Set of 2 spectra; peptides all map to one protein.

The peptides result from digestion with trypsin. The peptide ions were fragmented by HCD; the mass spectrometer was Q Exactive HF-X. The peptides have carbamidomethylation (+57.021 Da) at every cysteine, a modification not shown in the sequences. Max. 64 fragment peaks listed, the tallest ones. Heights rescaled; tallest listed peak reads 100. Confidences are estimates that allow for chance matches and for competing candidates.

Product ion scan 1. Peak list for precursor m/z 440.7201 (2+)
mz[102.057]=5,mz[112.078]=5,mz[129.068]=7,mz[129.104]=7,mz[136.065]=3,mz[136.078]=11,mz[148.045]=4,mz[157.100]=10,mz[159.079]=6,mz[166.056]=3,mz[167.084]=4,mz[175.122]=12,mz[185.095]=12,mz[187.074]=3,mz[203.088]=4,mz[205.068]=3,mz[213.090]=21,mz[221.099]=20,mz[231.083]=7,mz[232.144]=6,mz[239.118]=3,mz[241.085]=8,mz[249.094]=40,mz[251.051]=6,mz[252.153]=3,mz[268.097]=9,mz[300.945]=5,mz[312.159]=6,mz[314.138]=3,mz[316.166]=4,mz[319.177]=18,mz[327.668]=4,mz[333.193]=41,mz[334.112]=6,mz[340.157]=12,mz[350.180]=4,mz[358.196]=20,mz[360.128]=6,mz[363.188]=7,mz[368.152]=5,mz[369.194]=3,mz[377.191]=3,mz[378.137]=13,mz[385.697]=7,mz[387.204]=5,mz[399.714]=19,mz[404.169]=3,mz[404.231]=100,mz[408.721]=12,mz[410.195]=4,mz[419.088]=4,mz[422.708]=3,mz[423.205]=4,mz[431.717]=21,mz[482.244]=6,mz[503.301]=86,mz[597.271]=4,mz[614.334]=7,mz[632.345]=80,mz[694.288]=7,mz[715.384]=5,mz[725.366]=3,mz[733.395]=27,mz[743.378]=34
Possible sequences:
1. M(ox)TEVAGTR	99%
Fragment matches:
mz[102.057]=5 imm(E),mz[112.078]=5 ?,mz[129.068]=7 internal AG,mz[129.104]=7 ?,mz[136.065]=3 ?,mz[136.078]=11 ?,mz[148.045]=4 ?,mz[157.100]=10 ?,mz[159.079]=6 internal GT,mz[166.056]=3 ?,mz[167.084]=4 ?,mz[175.122]=12 y1,mz[185.095]=12 b2-64,mz[187.074]=3 ?,mz[203.088]=4 ?,mz[205.068]=3 ?,mz[213.090]=21 ?,mz[221.099]=20 a2,mz[231.083]=7 b2-18,mz[232.144]=6 ?,mz[239.118]=3 ?,mz[241.085]=8 ?,mz[249.094]=40 b2,mz[251.051]=6 ?,mz[252.153]=3 y5^2+,mz[268.097]=9 ?,mz[300.945]=5 ?,mz[312.159]=6 ?,mz[314.138]=3 b3-64,mz[316.166]=4 y3-17,mz[319.177]=18 ?,mz[327.668]=4 ?,mz[333.193]=41 y3,mz[334.112]=6 ?,mz[340.157]=12 ?,mz[350.180]=4 ?,mz[358.196]=20 y7-18^2+,mz[360.128]=6 b3-18,mz[363.188]=7 ?,mz[368.152]=5 ?,mz[369.194]=3 ?,mz[377.191]=3 ?,mz[378.137]=13 b3,mz[385.697]=7 ?,mz[387.204]=5 y4-17,mz[399.714]=19 ?,mz[404.169]=3 ?,mz[404.231]=100 y4,mz[408.721]=12 p-64^2+,mz[410.195]=4 ?,mz[419.088]=4 ?,mz[422.708]=3 ?,mz[423.205]=4 ?,mz[431.717]=21 p-18^2+,mz[482.244]=6 ?,mz[503.301]=86 y5,mz[597.271]=4 ?,mz[614.334]=7 y6-18,mz[632.345]=80 y6,mz[694.288]=7 ?,mz[715.384]=5 y7-18,mz[725.366]=3 ?,mz[733.395]=27 y7,mz[743.378]=34 ?

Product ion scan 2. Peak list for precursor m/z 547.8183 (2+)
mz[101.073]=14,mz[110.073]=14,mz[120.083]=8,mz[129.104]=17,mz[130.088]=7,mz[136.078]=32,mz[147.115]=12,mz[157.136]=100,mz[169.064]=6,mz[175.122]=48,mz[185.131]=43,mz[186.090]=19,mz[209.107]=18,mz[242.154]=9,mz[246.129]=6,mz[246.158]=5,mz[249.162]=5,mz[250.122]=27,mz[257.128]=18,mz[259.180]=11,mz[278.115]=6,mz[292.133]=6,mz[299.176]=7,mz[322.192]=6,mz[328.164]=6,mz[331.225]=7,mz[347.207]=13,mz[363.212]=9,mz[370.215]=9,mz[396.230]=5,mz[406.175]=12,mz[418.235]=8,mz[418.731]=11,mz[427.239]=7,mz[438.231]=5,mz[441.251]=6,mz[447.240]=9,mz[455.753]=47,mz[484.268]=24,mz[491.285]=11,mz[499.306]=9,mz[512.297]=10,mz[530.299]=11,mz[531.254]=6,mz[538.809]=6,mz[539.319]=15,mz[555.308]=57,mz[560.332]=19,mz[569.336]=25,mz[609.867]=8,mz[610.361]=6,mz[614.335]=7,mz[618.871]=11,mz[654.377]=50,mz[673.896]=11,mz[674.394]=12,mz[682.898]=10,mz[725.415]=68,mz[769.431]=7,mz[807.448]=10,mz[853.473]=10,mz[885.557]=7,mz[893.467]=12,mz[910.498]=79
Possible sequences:
1. AIGQAVAHTAR	99%
Fragment matches:
mz[101.073]=14 imm(Q),mz[110.073]=14 imm(H),mz[120.083]=8 ?,mz[129.104]=17 ?,mz[130.088]=7 ?,mz[136.078]=32 ?,mz[147.115]=12 ?,mz[157.136]=100 a2,mz[169.064]=6 ?,mz[175.122]=48 y1,mz[185.131]=43 b2,mz[186.090]=19 internal GQ,mz[209.107]=18 internal AH,mz[242.154]=9 b3,mz[246.129]=6 ?,mz[246.158]=5 y2,mz[249.162]=5 ?,mz[250.122]=27 ?,mz[257.128]=18 internal GQA,mz[259.180]=11 ?,mz[278.115]=6 ?,mz[292.133]=6 ?,mz[299.176]=7 internal IGQ,mz[322.192]=6 ?,mz[328.164]=6 ?,mz[331.225]=7 ?,mz[347.207]=13 y3,mz[363.212]=9 y7^2+,mz[370.215]=9 b4,mz[396.230]=5 ?,mz[406.175]=12 ?,mz[418.235]=8 y8-18^2+,mz[418.731]=11 y8-17^2+,mz[427.239]=7 y8^2+,mz[438.231]=5 ?,mz[441.251]=6 b5,mz[447.240]=9 y9-17^2+,mz[455.753]=47 y9^2+,mz[484.268]=24 y4,mz[491.285]=11 ?,mz[499.306]=9 ?,mz[512.297]=10 y10^2+,mz[530.299]=11 ?,mz[531.254]=6 ?,mz[538.809]=6 p-18^2+,mz[539.319]=15 ?,mz[555.308]=57 y5,mz[560.332]=19 ?,mz[569.336]=25 ?,mz[609.867]=8 ?,mz[610.361]=6 ?,mz[614.335]=7 ?,mz[618.871]=11 ?,mz[654.377]=50 y6,mz[673.896]=11 ?,mz[674.394]=12 ?,mz[682.898]=10 ?,mz[725.415]=68 y7,mz[769.431]=7 ?,mz[807.448]=10 ?,mz[853.473]=10 y8,mz[885.557]=7 ?,mz[893.467]=12 y9-17,mz[910.498]=79 y9

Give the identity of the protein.
Pyruvate kinase (pyk, A0A1D2LXA8, Brochothrix thermosphacta).

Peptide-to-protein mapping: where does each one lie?
MTEVAGTR (95-102), AIGQAVAHTAR (359-369).

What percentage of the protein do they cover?
19 of 474 residues; coverage 4%.